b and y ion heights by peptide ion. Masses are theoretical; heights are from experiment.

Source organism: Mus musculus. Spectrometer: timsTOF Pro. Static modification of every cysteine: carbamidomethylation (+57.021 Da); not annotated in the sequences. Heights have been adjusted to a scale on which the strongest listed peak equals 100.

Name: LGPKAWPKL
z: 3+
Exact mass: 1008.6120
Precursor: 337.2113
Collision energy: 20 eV
357.250 | 58 = y3
420.261 | 97 = y7++
448.771 | 94 = y8++
467.298 | 48 = b5
543.329 | 75 = y4
614.366 | 100 = y5
653.377 | 69 = b6
742.461 | 36 = y6
750.430 | 78 = b7

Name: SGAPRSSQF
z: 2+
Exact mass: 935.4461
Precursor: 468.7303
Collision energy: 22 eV
468.209 | 54 = y4
469.252 | 52 = b5
556.284 | 41 = b6
624.310 | 47 = y5
643.316 | 35 = b7
721.363 | 100 = y6
771.374 | 35 = b8
792.400 | 77 = y7
849.421 | 34 = y8

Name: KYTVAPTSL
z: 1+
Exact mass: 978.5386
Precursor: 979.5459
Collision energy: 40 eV
393.213 | 49 = b3
417.234 | 69 = y4
488.271 | 76 = y5
492.282 | 75 = b4
563.319 | 100 = b5
587.340 | 66 = y6
660.372 | 55 = b6
688.388 | 61 = y7
761.419 | 70 = b7
848.451 | 65 = b8
851.451 | 48 = y8

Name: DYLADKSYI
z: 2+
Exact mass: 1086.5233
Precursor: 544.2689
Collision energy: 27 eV
295.165 | 1 = y2
382.197 | 4 = y3
392.182 | 18 = b3
463.219 | 10 = b4
510.292 | 16 = y4
578.246 | 6 = b5
625.319 | 35 = y5
696.356 | 100 = y6
706.341 | 8 = b6
793.373 | 19 = b7
809.440 | 63 = y7
956.436 | 11 = b8
972.504 | 3 = y8